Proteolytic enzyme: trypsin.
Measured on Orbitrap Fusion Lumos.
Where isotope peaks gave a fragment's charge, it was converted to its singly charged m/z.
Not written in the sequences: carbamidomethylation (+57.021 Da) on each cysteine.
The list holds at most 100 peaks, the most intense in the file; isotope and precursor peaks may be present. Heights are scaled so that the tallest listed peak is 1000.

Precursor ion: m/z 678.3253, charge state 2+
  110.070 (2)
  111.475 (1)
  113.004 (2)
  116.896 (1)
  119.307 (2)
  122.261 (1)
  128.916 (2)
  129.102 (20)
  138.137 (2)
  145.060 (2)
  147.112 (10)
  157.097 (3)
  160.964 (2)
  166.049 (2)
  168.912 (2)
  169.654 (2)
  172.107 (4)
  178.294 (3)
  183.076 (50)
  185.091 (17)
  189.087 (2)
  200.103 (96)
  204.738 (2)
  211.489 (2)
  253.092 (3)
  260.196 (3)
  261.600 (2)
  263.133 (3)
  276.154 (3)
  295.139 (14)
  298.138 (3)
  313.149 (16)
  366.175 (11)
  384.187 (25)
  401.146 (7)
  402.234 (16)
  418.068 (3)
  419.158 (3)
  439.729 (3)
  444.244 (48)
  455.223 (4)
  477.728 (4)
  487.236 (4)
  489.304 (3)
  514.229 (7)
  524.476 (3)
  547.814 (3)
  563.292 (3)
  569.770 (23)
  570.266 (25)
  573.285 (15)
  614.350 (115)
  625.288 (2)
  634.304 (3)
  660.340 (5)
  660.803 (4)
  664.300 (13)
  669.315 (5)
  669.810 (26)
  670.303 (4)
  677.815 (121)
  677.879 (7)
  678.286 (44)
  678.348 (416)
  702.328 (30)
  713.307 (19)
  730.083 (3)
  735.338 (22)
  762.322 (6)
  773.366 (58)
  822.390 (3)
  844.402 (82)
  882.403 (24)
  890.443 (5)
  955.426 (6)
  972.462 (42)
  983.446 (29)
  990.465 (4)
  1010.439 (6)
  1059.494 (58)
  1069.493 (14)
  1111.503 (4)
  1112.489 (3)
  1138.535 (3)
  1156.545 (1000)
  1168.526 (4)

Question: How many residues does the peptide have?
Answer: Length: 13 residues.

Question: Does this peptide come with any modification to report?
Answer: The answer is no.

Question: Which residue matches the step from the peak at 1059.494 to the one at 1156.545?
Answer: With a residue mass of 97.053, proline (P) matches the gap of 97.051.

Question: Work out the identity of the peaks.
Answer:
y1	147.112
y2	276.154
y4	444.244
y5	573.285
y6	702.328
y7	773.366
y8	844.402
y9	972.462
y10	1059.494
y11	1156.545
b2	200.103
b4	384.187
y1-18	129.102
y9-17	955.426
y9-18^2	477.728
y11-18	1138.535
y11-18^2	569.770
y11-17^2	570.266
b2-17	183.076
b4-18	366.175
a2	172.107
p-18^2	669.315
p-17^2	669.810
internal PS-28	157.097
internal PS	185.091
internal QPS-18	295.139
internal EPA	298.138
internal QPS	313.149
internal PSQAA	455.223

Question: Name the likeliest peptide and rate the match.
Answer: AQPSQAAEEPAEK
Probability: 0.99

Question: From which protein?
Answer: Proteasome subunit alpha type-1 (Psma1, Q9R1P4), residues 244 to 256.

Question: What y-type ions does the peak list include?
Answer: y1, y2, y4, y5, y6, y7, y8, y9, y10 and y11.

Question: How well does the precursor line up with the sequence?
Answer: The calculated m/z equals 678.3255; accordingly, the error equals -0.3 ppm.

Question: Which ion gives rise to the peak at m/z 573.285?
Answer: Peak m/z 573.285 -> y5: the last 5 residues (EPAEK), charge 1+.